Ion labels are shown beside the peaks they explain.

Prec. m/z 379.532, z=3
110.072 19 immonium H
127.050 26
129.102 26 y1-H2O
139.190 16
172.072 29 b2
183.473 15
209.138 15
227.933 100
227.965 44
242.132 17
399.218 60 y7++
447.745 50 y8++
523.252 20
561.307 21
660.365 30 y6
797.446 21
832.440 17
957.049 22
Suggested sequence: GNAPHVNDKGK 99%
Modified residues: none | Share of listed intensity explained: 39% | Bond coverage: 4 of 10 | Observed mass: 1135.574 Da | Order not fixed by the main ion series: G1-N2, V6-K11

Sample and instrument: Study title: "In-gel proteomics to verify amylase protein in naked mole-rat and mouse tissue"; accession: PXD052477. Organisms in this study: Mus musculus and Heterocephalus glaber. The protease used was trypsin. Setup: Orbitrap Exploris 480, HCD.